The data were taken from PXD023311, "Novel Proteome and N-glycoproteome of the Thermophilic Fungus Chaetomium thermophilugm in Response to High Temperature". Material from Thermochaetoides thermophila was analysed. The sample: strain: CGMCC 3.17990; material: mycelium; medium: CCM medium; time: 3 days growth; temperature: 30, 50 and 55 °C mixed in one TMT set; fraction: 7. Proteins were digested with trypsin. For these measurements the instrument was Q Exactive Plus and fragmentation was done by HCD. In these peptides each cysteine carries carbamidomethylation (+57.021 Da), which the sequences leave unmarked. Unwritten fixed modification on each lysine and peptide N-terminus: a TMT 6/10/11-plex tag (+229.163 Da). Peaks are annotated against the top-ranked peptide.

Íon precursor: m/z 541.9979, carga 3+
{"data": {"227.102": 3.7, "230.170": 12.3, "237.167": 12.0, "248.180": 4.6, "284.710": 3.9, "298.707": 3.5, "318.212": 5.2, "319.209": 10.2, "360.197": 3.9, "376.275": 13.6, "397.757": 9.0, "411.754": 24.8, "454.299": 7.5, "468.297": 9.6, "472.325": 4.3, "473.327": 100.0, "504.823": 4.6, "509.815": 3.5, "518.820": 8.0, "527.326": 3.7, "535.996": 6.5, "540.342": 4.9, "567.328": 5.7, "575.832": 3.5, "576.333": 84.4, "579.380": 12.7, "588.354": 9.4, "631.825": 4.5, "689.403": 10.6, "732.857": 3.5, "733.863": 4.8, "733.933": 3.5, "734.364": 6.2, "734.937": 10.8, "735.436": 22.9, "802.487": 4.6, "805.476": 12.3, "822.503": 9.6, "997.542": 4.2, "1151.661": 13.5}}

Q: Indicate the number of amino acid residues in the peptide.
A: The peptide is 10 residues long.

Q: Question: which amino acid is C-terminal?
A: K (lysine).

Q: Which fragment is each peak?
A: 376.28 = y1 +K; 473.33 = y2 +P; 237.17 = y2++; 588.35 = y3 +D; 689.40 = y4 +T; 802.49 = y5 +L; 298.71 = b3++ +RPL; 822.50 = b5 +PE; 411.75 = b5++; 468.30 = b6++ +L; 518.82 = b7++ +T; 1151.66 = b8 +D; 576.33 = b8++; 579.38 = b3-NH3; 805.48 = b5-NH3; 509.82 = b7-H2O++; 567.33 = b8-H2O++; 536.00 = prec-H2O+++; 227.10 = internal-PE; 230.17 = cleaved tag

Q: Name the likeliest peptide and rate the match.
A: RPLPELTDPK - 99%

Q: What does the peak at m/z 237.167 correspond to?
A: The peak at m/z 237.167 is y2++: the last 2 residues (PK), charge 2+.

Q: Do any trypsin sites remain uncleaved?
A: It has none.